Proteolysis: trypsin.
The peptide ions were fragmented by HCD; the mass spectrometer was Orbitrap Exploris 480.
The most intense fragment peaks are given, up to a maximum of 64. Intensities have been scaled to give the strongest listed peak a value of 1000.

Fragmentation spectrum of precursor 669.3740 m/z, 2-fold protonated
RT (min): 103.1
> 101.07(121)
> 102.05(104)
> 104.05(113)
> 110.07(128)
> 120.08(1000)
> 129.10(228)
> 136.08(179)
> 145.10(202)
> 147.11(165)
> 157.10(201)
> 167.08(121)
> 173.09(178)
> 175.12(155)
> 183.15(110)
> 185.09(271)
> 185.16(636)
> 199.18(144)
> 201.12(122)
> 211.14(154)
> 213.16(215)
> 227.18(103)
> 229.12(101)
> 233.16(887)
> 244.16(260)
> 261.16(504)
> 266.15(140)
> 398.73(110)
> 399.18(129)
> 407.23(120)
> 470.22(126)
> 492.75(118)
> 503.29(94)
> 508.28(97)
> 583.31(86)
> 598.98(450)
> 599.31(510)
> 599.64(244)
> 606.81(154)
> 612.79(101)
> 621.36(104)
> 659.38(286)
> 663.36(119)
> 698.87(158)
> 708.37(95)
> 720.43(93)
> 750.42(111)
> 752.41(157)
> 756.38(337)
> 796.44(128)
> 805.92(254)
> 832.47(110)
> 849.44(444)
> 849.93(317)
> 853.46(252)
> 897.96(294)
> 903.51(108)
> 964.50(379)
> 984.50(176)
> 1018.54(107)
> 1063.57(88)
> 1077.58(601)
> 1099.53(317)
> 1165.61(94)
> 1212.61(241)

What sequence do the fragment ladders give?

The precursor, m/z 669.3740 with charge state 2+, has neutral mass 1336.733 Da.

y series from the C-terminal end, starting value H2O + H+ (19.018):
y1 147.11: +128.09 = K
y2 244.16: +97.05 = P
y3 407.23: +163.07 = Y
y4 508.28: +101.05 = T
y5 621.36: +113.08 = L/I
y6 720.43: +99.07 = V
y8 964.50: +244.07 = a gap that could be D + E, or M(+15.99) + P
y9 1077.58: +113.08 = L/I
From the end of the y ladder to the whole peptide (MH+): 260.16 = a gap that could be F + L/I

From these steps alone: (260.16 Da)L(244.07 Da)VLTYPK. Mass does not tell L from I, so L stands for either.

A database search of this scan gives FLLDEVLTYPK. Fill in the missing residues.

FL accounts for the 260.16 gap (calc. 260.152).
DE accounts for the 244.07 gap (calc. 244.070).
Peptide mass: 1336.728 Da (calculated).

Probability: 99%
Matched peaks: 102.05 -> imm. E, 120.08 -> imm. F, 129.10 -> y1-18, 136.08 -> imm. Y, 147.11 -> y1, 233.16 -> a2, 244.16 -> y2, 261.16 -> b2, 407.23 -> y3, 508.28 -> y4, 621.36 -> y5, 720.43 -> y6, 964.50 -> y8, 1077.58 -> y9
Looks chimeric with: LVPSVDALLDMGHGVNLTR (3+, m/z 669.69): 175.12 -> y1, 213.16 -> b2, 503.29 -> y4, 659.38 -> y6, 796.44 -> y7, 853.46 -> y8, 984.50 -> y9, 1099.53 -> y10, 1212.61 -> y11